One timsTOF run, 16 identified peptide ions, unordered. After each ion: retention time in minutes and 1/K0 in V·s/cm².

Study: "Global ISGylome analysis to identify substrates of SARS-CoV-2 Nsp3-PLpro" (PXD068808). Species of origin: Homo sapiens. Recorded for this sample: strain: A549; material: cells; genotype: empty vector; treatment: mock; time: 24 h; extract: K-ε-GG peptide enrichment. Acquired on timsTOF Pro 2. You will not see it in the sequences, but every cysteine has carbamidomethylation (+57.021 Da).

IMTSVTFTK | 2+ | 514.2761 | 30.1 min | 0.799
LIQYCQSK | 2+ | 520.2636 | 21.7 min | 0.790
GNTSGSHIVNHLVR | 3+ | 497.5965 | 21.1 min | 0.756
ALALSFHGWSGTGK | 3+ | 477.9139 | 36.3 min | 0.759
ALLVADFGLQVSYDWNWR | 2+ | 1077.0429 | 56.3 min | 1.262
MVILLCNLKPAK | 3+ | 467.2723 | 37.1 min | 0.753
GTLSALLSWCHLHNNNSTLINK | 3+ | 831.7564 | 40.1 min | 0.973
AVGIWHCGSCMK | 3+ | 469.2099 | 27.0 min | 0.737
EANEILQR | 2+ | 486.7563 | 22.9 min | 0.780
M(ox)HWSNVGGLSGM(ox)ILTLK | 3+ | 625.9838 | 38.7 min | 0.873
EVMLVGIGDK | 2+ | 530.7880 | 34.4 min | 0.813
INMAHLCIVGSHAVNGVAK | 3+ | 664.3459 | 31.8 min | 0.923
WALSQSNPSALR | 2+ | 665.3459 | 32.4 min | 0.895
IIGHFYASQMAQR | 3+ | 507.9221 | 28.6 min | 0.742
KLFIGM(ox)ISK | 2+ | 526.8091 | 29.0 min | 0.806
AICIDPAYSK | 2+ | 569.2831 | 29.7 min | 0.844